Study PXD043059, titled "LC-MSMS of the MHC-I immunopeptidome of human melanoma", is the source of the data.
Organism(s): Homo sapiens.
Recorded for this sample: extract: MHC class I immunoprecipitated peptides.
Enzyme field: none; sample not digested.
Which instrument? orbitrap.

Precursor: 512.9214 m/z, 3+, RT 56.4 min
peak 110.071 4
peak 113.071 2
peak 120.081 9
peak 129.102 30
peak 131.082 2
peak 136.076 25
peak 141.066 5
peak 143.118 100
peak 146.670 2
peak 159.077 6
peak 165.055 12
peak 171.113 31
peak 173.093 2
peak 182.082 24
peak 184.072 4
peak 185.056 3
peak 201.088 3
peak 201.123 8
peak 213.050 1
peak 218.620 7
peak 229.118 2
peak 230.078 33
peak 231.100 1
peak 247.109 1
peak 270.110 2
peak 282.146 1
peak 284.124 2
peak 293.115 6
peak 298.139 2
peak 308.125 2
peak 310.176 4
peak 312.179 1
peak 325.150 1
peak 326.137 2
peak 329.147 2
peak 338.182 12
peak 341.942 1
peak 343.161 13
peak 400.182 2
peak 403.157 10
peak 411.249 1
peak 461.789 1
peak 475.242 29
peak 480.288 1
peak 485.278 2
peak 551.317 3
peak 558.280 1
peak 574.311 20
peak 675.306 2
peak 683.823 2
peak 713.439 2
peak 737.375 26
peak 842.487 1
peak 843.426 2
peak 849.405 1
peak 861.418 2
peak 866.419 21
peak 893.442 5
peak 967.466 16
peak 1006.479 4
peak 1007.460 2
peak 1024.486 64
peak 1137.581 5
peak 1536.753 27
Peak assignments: imm(H) at 110.071, int(GT-CO) at 131.082, imm(Y) at 136.076, int(GT-H2O) at 141.066, a2 at 143.118, int(GT) at 159.077, b2 at 171.113, y1 at 182.082, int(DL-CO) at 201.123, int(DL) at 229.118, int(ND) at 230.078, int(TE) at 231.100, int(EY) at 293.115, int(VND) at 329.147, y2 at 338.182, int(NDL) at 343.161, b4 at 400.182, y3 at 475.242, y4 at 574.311, y11-NH3(2+) at 675.306, y11(2+) at 683.823, y5 at 737.375, y6 at 866.419, y7 at 967.466, y8-H2O at 1006.479, y8-NH3 at 1007.460, y8 at 1024.486, y9 at 1137.581, prec at 1536.753
Best candidate: AVNDLGTEYVHRY
ID confidence: very high, 99%
Could also be: nothing close
Modified residues: none
Molecular formula: C68H101N19O22
Explained intensity: 79%
Bond coverage: 10 of 12
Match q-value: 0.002
From protein: Glutaminase kidney isoform, mitochondrial (GLS, O94925)
Position in protein: 296-308
Species: Homo sapiens
Observed mass: 1535.742 Da